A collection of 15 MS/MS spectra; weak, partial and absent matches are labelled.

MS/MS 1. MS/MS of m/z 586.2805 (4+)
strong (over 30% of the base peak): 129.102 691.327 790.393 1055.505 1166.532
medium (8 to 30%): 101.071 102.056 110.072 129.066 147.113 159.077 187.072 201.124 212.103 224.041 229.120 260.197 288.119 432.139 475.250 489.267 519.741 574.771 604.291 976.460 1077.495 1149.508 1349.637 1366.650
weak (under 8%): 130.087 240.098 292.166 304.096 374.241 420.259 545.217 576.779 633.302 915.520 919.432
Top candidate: KYKPN[+0.9840]MTC[+71.0371]QVTGEVSDDNLK - more likely than not
Observed mass: 2341.093 Da
Fragment assignments:
147.113: y1 +K
260.197: y2 +L
374.241: y3 +N
489.267: y4 +D
604.291: y5 +D
691.327: y6 +S
790.393: y7 +V
919.432: y8 +E
976.460: y9 +G
1077.495: y10 +T
292.166: b2 +KY
420.259: b3 +K
519.741: b8++
1166.532: b9 +Q
633.302: b10++ +V
1366.650: b11 +T
129.102: y1-H2O
130.087: y1-NH3
1149.508: b9-NH3
574.771: b9-H2O++
159.077: int TG
187.072: int GE
201.124: int VT
229.120: int EV
288.119: int TGE
432.139: int SDDN
101.071: imm. Q
102.056: imm. E

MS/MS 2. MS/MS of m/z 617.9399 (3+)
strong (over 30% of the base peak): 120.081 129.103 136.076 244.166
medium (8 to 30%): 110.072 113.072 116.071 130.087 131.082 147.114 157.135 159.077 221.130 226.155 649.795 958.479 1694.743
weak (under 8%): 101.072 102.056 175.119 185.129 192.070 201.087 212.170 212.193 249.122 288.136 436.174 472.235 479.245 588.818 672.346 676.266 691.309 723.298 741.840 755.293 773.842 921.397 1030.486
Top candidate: GTFTM[Oxidation]HMDHYEE[Methyl]VPK - less likely or GTFTM[Oxidation]HMDHYE[Methyl]EVPK - less likely or GTFTM[Oxidation]HMD[Methyl]HYEEVPK - less likely
Taxon: Bacillus subtilis | Observed mass: 1850.798 Da
Fragment assignments under the best match:
147.114: y1 +K
244.166: y2 +P
1030.486: y8
649.795: y10++ +HM
773.842: y12++ +TM[Oxidation]
159.077: b2 +GT
755.293: b12++
129.103: y1-H2O
130.087: y1-NH3
226.155: y2-H2O
741.840: y12-CH4SO++
288.136: b3-H2O
131.082: a2
221.130: int TF-CO
249.122: int TF
436.174: int YEE[Methyl]
102.056: imm. E
110.072: imm. H
120.081: imm. F
136.076: imm. Y

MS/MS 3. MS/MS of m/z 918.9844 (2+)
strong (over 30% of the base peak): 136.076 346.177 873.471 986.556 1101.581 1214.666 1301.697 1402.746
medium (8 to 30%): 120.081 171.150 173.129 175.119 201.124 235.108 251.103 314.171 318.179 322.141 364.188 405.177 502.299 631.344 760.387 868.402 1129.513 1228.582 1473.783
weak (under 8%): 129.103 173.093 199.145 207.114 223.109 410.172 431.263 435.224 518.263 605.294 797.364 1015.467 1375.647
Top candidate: LSYATSLDLLEEAIE[Methyl]R - highly likely
Modified residues: methylation on E15 | Cleavages seen: 14 of 15 | Taxon: Bacillus subtilis | Observed mass: 1835.954 Da
Fragment assignments:
175.119: y1 +R
318.179: y2 +E[Methyl]
431.263: y3 +I
502.299: y4 +A
631.344: y5 +E
760.387: y6 +E
873.471: y7 +L
986.556: y8 +L
1101.581: y9 +D
1214.666: y10 +L
1301.697: y11 +S
1402.746: y12 +T
1473.783: y13 +A
201.124: b2 +LS
364.188: b3 +Y
435.224: b4 +A
346.177: b3-H2O
518.263: b5-H2O
605.294: b6-H2O
173.129: a2
173.093: int AT
207.114: int YA-CO
223.109: int SY-CO
235.108: int YA
251.103: int SY
314.171: int EAI
322.141: int SYA
136.076: imm. Y

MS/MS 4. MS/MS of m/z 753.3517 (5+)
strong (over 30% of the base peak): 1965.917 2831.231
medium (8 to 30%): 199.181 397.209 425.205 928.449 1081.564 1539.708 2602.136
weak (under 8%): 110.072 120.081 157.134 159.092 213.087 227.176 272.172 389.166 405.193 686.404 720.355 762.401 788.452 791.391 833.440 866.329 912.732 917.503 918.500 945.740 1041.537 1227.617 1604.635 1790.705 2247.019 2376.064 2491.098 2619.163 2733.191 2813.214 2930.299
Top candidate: no confident match
Observed mass: 3761.722 Da

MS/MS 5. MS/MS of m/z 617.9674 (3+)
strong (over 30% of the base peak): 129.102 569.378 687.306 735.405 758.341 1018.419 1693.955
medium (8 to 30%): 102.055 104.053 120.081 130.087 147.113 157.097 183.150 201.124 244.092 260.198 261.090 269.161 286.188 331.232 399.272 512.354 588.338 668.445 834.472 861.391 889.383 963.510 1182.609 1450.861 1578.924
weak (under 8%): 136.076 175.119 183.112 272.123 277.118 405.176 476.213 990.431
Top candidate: E[Methyl]RTGNDAMEVFEQALK - about even or ER[Methyl]TGNDAMEVFEQALK - less likely or ERTGND[Methyl]AMEVFEQALK - less likely
Taxon: Bacillus subtilis | Observed mass: 1850.880 Da
Fragment assignments under the best match:
147.113: y1 +K
260.198: y2 +L
331.232: y3 +A
588.338: y5 +EQ
735.405: y6 +F
834.472: y7 +V
963.510: y8 +E
687.306: b6
758.341: b7 +A
889.383: b8 +M
1018.419: b9 +E
129.102: y1-H2O
130.087: y1-NH3
861.391: a8
990.431: a9
405.176: int FEQ
476.213: int FEQA
102.055: imm. E
104.053: imm. M
120.081: imm. F

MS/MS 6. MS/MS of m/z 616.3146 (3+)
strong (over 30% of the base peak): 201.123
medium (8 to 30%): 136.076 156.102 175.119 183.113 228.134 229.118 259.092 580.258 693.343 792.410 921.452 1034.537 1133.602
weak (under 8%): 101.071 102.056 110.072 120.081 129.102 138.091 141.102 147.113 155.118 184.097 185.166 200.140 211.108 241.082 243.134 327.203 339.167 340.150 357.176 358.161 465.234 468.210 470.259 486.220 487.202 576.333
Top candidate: DIEEVQVLEVIDH[Oxidation]HR - about even or DIEEVQVLEVIDHH[Oxidation]R - less likely
Observed mass: 1845.922 Da
Fragment assignments under the best match:
175.119: y1 +R
465.234: y3 +H[Oxidation]H
580.258: y4 +D
693.343: y5 +I
792.410: y6 +V
921.452: y7 +E
1034.537: y8 +L
1133.602: y9 +V
229.118: b2 +DI
358.161: b3 +E
487.202: b4 +E
211.108: b2-H2O
340.150: b3-H2O
201.123: a2
200.140: int VQ-CO
228.134: int VQ
241.082: int EE-H2O
243.134: int IE
259.092: int EE
327.203: int VQV
339.167: int EVQ-H2O
357.176: int EVQ
470.259: int QVLE
486.220: int EEVQ
101.071: imm. Q
102.056: imm. E
110.072: imm. H

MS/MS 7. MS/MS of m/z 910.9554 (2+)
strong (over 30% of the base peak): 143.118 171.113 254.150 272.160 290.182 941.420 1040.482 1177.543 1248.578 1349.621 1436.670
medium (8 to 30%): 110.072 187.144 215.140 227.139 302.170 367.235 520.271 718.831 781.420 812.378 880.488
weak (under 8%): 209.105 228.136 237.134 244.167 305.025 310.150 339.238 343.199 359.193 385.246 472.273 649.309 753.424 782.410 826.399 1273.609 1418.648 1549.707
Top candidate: GITISTAHVEYETETR[Methyl] - about even or GITISTAHVEYETE[Methyl]TR - about even
Taxon: Bacillus subtilis | Observed mass: 1819.896 Da
Fragment assignments under the best match:
290.182: y2 +TR[Methyl]
520.271: y4 +TE
649.309: y5 +E
812.378: y6 +Y
941.420: y7 +E
1040.482: y8 +V
1177.543: y9 +H
1248.578: y10 +A
1349.621: y11 +T
1436.670: y12 +S
718.831: y12++
171.113: b2 +GI
272.160: b3 +T
385.246: b4 +I
472.273: b5 +S
781.420: b8 +TAH
880.488: b9 +V
1418.648: y12-H2O
254.150: b3-H2O
367.235: b4-H2O
143.118: a2
244.167: a3
753.424: a8
187.144: int IT-CO
209.105: int AH
215.140: int IT
237.134: int HV
302.170: int TIS
310.150: int TAH
110.072: imm. H

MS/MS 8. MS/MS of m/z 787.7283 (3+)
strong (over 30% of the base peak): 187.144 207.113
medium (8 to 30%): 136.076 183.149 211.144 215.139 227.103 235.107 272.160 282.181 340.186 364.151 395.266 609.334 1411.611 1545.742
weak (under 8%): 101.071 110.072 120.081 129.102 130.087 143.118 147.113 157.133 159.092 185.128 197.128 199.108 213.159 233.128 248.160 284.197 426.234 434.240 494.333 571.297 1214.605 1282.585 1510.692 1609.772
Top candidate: AYELPELPYAYD[Methyl]ALEPHIDK - less likely or AYELPELPYAYDALE[Methyl]PHIDK - less likely
Observed mass: 2360.163 Da
Fragment assignments under the best match:
147.113: y1 +K
609.334: y5
426.234: y7++ +LE
1214.605: y10 +YD[Methyl]A
1545.742: y13 +PYA
235.107: b2 +AY
364.151: b3 +E
1510.692: b13
129.102: y1-H2O
130.087: y1-NH3
207.113: a2
340.186: int ELP
110.072: imm. H
136.076: imm. Y

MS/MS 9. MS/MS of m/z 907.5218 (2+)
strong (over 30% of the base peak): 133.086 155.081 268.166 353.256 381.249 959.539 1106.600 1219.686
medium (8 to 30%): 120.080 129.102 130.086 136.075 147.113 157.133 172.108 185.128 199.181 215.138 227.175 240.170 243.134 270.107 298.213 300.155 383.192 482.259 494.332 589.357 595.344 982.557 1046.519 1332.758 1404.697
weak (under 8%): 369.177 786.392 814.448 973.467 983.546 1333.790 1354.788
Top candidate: VDPGLILFGLAESE[Methyl]LVK - less likely
Observed mass: 1813.029 Da
Fragment assignments:
147.113: y1 +K
589.357: y5
959.539: y9
1106.600: y10 +F
1219.686: y11 +L
1332.758: y12 +I
369.177: b4
482.259: b5 +L
595.344: b6 +I
129.102: y1-H2O
130.086: y1-NH3
268.166: int PGL
270.107: int DPG
381.249: int PGLI
383.192: int DPGL
494.332: int PGLIL
120.080: imm. F

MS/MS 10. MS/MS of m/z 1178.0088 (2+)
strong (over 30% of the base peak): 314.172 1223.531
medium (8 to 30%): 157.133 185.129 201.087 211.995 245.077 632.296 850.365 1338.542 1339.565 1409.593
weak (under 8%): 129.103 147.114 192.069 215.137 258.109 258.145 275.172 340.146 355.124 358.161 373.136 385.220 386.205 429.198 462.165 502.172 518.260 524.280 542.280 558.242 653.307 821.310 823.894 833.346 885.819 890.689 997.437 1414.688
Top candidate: IAELDEQM[Oxidation]ADPEFW[Dioxidation]NDQQK - highly likely
Modified residues: oxidation on M8 and dioxidation on W14 | Cleavages seen: 12 of 18 | Taxon: Bacillus subtilis | Observed mass: 2354.003 Da
Fragment assignments:
147.114: y1 +K
275.172: y2 +Q
518.260: y4 +DQ
632.296: y5 +N
850.365: y6 +W[Dioxidation]
997.437: y7 +F
1223.531: y9 +PE
1338.542: y10 +D
1409.593: y11 +A
185.129: b2 +IA
314.172: b3 +E
542.280: b5 +LD
129.103: y1-H2O
258.145: y2-NH3
385.220: y3-H2O
386.205: y3-NH3
833.346: y6-NH3
524.280: b5-H2O
653.307: b6-H2O
157.133: a2
201.087: int AE
245.077: int DE
258.109: int EQ
355.124: int DEQ-H2O
358.161: int ELD
373.136: int DEQ
429.198: int AELD
462.165: int QM[Oxidation]AD
821.310: int PEFW[Dioxidation]ND

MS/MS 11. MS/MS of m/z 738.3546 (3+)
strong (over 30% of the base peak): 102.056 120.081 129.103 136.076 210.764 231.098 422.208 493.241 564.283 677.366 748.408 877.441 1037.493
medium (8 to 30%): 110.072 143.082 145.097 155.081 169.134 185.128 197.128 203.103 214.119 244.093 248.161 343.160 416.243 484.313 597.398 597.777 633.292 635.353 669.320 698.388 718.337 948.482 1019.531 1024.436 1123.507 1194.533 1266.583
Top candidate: STEIN[-17.0265]HDMLVAAAEAIAAC[+71.0371]TK - less likely
Observed mass: 2212.042 Da
Fragment assignments:
248.161: y2 +TK
422.208: y3 +C[+71.0371]
493.241: y4 +A
564.283: y5 +A
677.366: y6 +I
748.408: y7 +A
877.441: y8 +E
948.482: y9 +A
1019.531: y10 +A
1024.436: b9
1123.507: b10 +V
1194.533: b11 +A
597.777: b11++
633.292: b12++ +A
129.103: y1-H2O
143.082: int AA
185.128: int AI
203.103: int TE-CO
214.119: int AAA
231.098: int TE
343.160: int AAAE
102.056: imm. E
110.072: imm. H

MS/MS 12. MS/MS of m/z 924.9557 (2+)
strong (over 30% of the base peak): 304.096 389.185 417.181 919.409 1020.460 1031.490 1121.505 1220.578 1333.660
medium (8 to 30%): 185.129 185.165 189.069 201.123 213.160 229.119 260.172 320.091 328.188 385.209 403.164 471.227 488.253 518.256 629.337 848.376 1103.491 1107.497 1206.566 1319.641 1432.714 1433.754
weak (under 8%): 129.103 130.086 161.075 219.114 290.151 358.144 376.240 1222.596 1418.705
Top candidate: GMDIVIVTTANTDEEAR[Methyl] - less likely or GMDIVIVTTANTDEE[Methyl]AR - less likely or GMDIVIVTTANTDE[Methyl]EAR - less likely
Taxon: Bacillus subtilis | Observed mass: 1847.897 Da
Fragment assignments under the best match:
260.172: y2 +AR[Methyl]
518.256: y4 +EE
848.376: y7 +NTD
919.409: y8 +A
1020.460: y9 +T
1121.505: y10 +T
1220.578: y11 +V
1333.660: y12 +I
189.069: b2 +GM
304.096: b3 +D
417.181: b4 +I
629.337: b6 +VI
1103.491: y10-H2O
161.075: a2
389.185: a4
185.165: int IV-CO
201.123: int VT
213.160: int IV
229.119: int DI
328.188: int DIV

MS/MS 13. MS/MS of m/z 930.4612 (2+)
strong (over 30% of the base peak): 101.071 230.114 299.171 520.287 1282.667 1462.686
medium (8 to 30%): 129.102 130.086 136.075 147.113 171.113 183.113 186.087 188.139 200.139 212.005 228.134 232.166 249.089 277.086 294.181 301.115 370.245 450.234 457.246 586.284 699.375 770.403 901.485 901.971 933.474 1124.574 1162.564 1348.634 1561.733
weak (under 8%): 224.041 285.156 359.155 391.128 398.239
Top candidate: unassigned
Observed mass: 1858.908 Da

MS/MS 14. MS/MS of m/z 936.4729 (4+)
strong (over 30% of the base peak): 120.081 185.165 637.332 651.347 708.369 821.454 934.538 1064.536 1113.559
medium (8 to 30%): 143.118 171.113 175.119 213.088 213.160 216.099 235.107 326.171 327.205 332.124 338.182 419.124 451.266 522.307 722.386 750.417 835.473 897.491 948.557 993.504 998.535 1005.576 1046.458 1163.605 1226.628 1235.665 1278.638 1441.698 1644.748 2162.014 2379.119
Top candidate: unknown
Observed mass: 3741.862 Da

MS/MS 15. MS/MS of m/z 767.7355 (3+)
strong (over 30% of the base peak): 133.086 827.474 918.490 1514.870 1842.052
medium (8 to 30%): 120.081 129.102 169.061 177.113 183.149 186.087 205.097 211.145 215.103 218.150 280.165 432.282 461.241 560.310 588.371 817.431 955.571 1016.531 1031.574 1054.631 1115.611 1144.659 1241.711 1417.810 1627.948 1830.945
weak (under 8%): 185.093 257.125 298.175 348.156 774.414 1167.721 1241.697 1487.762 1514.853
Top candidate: GQATITEIDGTVVEINE[Methyl]VRDK - less likely or GQATITEIDGTVVEINEVR[Methyl]DK - less likely or GQATITEIDGTVVEINEVRD[Methyl]K - less likely
Observed mass: 2300.185 Da
Fragment assignments under the best match:
774.414: y6
1016.531: y8 +EI
1115.611: y9 +V
1487.762: y13
1830.945: y16 +TEI
186.087: b2 +GQ
257.125: b3 +A
129.102: y1-H2O
169.061: b2-NH3

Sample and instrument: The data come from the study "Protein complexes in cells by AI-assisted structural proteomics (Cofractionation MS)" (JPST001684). Sampled organism(s): Bacillus subtilis subsp. subtilis str. 168. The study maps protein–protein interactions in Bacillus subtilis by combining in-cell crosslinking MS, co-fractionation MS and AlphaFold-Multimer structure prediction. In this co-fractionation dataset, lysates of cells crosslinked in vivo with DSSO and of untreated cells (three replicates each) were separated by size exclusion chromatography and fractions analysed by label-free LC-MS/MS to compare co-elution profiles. Protein cleavage by trypsin. Acquisition was done on Q Exactive.